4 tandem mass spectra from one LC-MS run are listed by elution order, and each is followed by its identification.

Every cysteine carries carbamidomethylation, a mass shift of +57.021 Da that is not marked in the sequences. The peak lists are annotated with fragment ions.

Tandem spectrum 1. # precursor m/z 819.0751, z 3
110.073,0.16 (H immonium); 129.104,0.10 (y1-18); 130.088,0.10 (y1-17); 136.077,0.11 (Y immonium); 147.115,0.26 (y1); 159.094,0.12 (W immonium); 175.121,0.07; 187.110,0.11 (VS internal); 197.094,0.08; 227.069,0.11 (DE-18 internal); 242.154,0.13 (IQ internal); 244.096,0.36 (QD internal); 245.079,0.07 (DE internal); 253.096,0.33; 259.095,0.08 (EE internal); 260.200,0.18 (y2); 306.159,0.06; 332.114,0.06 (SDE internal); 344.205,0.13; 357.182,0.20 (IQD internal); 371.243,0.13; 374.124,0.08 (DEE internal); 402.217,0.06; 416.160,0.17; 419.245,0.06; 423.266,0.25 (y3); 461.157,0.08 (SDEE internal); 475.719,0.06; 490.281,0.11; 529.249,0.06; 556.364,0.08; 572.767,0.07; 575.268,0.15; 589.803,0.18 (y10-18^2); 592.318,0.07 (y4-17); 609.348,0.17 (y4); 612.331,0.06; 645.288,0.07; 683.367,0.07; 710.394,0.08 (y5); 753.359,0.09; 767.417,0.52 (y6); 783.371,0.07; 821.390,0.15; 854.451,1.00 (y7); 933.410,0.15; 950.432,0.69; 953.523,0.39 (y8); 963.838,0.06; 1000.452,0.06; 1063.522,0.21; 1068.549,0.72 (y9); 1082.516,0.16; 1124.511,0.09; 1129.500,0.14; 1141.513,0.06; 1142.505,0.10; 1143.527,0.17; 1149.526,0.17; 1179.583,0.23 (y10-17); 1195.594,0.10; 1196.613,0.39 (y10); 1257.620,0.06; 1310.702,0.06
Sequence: (+43.01)-AHHLLASDEEIQDVSGTWYLK
Est. probability: 99%
Other candidates: none

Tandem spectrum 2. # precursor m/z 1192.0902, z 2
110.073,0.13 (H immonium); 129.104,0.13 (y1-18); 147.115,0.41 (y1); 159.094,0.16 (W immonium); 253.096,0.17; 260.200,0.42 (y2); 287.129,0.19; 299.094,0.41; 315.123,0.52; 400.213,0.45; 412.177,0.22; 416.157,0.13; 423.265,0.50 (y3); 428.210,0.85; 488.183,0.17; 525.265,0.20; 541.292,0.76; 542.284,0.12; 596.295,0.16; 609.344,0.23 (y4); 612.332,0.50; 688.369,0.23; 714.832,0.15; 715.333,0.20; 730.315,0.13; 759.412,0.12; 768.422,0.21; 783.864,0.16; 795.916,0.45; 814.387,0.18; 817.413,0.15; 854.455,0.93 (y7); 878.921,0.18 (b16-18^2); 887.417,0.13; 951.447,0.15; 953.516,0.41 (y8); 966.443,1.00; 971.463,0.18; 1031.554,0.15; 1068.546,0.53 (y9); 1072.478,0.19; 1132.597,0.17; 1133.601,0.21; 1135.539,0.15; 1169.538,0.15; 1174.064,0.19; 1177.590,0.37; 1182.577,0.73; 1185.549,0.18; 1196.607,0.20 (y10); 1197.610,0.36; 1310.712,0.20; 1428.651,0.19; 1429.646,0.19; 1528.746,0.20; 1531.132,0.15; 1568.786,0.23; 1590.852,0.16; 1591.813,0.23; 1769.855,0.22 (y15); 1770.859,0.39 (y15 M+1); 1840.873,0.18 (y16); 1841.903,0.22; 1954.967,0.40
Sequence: (+42.01)-HHLLASDEEIQDVSGTWYLK
Est. probability: 99%
Other candidates: none

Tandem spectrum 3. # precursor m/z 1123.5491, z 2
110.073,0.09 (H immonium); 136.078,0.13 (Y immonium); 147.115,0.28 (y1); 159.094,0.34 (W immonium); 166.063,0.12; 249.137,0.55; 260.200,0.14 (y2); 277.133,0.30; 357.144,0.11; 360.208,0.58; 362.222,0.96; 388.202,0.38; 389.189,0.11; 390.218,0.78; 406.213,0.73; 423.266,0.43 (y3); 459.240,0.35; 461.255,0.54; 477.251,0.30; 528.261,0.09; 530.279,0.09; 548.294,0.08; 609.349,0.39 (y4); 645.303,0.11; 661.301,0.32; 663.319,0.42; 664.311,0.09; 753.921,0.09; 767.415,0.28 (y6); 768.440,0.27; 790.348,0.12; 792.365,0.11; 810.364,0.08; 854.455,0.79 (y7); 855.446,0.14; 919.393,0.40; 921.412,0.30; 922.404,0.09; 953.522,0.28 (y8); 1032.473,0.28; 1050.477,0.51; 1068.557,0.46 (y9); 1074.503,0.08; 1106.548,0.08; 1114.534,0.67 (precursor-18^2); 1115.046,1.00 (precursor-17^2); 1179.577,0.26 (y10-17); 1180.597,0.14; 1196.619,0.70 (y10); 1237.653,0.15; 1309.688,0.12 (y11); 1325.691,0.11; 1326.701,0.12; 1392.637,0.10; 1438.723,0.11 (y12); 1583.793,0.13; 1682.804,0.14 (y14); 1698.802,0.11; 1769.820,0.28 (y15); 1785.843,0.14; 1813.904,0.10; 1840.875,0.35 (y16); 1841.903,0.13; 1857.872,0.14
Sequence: (+42.01)-HLLASDEEIQDVSGTWYLK
Est. probability: 99%
Other candidates: none

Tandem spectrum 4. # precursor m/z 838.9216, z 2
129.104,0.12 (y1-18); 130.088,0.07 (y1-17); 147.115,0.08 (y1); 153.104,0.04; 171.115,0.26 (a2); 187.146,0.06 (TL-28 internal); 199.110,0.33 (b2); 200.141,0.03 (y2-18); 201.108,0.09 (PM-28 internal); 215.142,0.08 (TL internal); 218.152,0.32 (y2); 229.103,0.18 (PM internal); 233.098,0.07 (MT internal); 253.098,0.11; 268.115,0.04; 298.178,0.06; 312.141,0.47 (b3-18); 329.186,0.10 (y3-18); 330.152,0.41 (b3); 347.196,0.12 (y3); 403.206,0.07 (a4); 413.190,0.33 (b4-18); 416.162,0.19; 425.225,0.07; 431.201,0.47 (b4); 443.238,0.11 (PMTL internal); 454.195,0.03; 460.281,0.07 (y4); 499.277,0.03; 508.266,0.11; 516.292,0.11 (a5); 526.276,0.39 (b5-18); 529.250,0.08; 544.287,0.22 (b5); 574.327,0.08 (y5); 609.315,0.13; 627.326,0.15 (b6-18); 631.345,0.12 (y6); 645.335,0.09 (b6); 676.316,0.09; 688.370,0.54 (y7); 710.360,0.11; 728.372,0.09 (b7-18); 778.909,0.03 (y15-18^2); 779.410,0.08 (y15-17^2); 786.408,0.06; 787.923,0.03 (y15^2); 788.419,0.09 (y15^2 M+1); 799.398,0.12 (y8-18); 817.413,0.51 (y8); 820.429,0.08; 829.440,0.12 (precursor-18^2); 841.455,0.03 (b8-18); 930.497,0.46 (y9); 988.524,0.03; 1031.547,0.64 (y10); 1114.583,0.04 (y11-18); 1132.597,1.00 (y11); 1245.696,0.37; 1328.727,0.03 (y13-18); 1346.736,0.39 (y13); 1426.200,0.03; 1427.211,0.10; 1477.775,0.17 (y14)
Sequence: TPMTLTTLEGGNLEAK isolated at M+1
Est. probability: 90%
Other candidates: none

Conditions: Species: Homo sapiens. Fragmentation type: HCD.